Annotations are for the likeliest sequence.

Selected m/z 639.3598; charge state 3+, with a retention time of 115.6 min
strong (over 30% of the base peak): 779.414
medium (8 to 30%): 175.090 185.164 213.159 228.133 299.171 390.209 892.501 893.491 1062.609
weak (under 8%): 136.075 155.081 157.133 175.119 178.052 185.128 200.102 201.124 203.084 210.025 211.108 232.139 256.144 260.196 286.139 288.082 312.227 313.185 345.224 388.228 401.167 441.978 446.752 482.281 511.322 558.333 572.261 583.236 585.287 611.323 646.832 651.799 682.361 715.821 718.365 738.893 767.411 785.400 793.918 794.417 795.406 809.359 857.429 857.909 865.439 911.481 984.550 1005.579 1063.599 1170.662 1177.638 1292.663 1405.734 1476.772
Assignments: 175.12: y1; 232.14: y2; 345.22: y3; 482.28: y4; 611.32: y5; 682.36: y6; 779.41: y7; 390.21: y7 2+; 892.50: y8; 446.75: y8 2+; 1005.58: y9; 1062.61: y10; 1177.64: y11; 1292.66: y12; 646.83: y12 2+; 1405.73: y13; 1476.77: y14; 738.89: y14 2+; 213.16: b2; 312.23: b3; 511.32: b5; 911.48: b9; 793.92: y15-H2O 2+; 794.42: y15-NH3 2+; 185.16: a2; 157.13: int. AL-CO; 185.13: int. AL; 200.10: int. QA; 228.13: int. VQ; 286.14: int. DGL; 288.08: int. DDG; 299.17: int. VQA; 313.19: int. QAL; 401.17: int. LDDG
Peptide: IVVQALDDGLLPAEHLGR (confidence 99%)
PTMs: none
Chemical formula: C85H142N24O26
Theoretical neutral mass: 1915.0527 Da
Precursor mass error: +2.5 ppm
Matched intensity: 73%
Cleavages seen: 16 of 17
Precursor neutral mass: 1915.058 Da

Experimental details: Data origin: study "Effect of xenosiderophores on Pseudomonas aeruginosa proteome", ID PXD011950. This sample is of Pseudomonas aeruginosa PAO1 origin. Cells lysed by sonication; protein precipitated with ammonium acetate in methanol, reduced, alkylated and digested with trypsin; nanoLC-MS/MS on an EASY-nLC 1000 with a Q Exactive Plus, label-free shotgun proteomics. The proteins had been digested by trypsin.